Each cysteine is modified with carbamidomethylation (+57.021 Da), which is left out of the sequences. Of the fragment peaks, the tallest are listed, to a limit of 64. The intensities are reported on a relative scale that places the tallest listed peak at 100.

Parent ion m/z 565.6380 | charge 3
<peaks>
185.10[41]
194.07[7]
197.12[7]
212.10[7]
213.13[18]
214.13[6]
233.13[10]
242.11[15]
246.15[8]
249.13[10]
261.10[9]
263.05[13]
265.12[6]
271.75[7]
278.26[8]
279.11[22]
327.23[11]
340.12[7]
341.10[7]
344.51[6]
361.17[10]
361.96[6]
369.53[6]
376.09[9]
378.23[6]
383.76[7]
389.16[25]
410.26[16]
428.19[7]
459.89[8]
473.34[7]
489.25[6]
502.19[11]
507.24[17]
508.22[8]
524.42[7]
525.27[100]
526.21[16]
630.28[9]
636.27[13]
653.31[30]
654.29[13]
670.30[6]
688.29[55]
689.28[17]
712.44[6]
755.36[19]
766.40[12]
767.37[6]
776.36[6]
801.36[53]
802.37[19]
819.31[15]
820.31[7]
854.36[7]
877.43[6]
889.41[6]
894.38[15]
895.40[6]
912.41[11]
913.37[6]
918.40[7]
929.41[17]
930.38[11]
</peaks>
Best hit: AGK[Label:13C(6)15N(2)]PYQLQIYPNER[Label:13C(6)15N(4)]
Assignment confidence: 0.99
Mods: a heavy SILAC label on K3 and a heavy SILAC label on R14 | Theoretical neutral mass: 1693.8907 Da | Matched intensity: 59% | Protein: Dipeptidyl peptidase 9 (DPP9, Q86TI2) | Protein positions: 826-839 | Measured neutral mass: 1693.892 Da | Order taken from the database: A1-K3, P4-Q6, Y10-P11, N12-E13
Annotation:
mz,ion
185.10,y1
263.05,b5 2+ or y4 2+
265.12,b3
327.23,b6 2+
383.76,b7 2+
410.26,y3-H2O
428.19,y3
507.24,b5-H2O or y4-H2O
525.27,y4 or b5
636.27,b6-NH3
653.31,b6
654.29,b6 13C
670.30,y5-H2O
688.29,y5
689.28,y5 13C
766.40,b7
767.37,b7 13C
801.36,y6
802.37,y6 13C
877.43,b8-NH3
894.38,b8
895.40,b8 13C
912.41,y7-NH3
913.37,y7-NH3 13C
929.41,y7
930.38,y7 13C

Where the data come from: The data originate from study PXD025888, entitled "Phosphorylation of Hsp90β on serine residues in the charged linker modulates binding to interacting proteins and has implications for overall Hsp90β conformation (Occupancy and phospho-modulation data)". This one is from Homo sapiens. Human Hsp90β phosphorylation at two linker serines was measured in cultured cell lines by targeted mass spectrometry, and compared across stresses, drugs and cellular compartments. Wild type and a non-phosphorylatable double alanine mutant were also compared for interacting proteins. Spectra were acquired on Orbitrap Fusion. Fragment masses are of low resolution, good to about 0.5 m/z.